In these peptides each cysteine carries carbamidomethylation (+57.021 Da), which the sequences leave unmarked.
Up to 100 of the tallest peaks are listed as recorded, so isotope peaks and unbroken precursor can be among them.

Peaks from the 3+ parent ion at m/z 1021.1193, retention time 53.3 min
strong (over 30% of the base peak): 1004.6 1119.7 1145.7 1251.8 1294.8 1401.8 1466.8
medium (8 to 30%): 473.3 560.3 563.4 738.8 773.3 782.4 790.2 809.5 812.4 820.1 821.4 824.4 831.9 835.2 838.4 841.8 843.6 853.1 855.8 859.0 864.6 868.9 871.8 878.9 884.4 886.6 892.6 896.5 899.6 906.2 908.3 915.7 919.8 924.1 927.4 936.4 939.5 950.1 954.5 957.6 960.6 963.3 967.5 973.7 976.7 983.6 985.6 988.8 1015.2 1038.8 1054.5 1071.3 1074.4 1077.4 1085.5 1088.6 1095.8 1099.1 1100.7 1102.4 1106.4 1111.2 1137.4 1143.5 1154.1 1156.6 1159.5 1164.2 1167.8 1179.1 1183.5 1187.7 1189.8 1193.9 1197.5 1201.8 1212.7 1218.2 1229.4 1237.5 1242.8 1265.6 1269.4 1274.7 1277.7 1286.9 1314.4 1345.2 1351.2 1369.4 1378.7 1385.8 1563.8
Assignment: KMNVSPDVNYEELARCTDDFNGAQCK
Conf.: high
Error: -0.5 ppm; Share of listed intensity explained: 27%; Backbone bonds with an ion: 12 of 25; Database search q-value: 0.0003; Protein match: 26S proteasome regulatory subunit 6A (PSMC3, A0A6J0U341); Protein positions: 387-412; Protein's organism: Pogona vitticeps; Measured neutral mass: 3060.336 Da; Residues the ladder does not order: N3-V4, P6-D7, V8-N9, E12-T17, F20-N21, G22-K26
Marked peaks:
y5+: 563.4
y7+: 824.4
y8+: 939.5
y9+: 1054.5
y16++: 957.6
y19++: 1145.7
y21++: 1251.8
y22++: 1294.8
y24++: 1401.8
y25++: 1466.8
b4+: 473.3
b5+: 560.3
b9+: 985.6
b11+: 1277.7
b17++: 1004.6
b19++: 1119.7

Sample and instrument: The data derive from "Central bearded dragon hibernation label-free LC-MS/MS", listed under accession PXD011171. The material is from Pogona vitticeps. The peptides come from proteins digested with trypsin. Acquired on Orbitrap Fusion Lumos. Expect fragment mass errors of up to 0.5 m/z.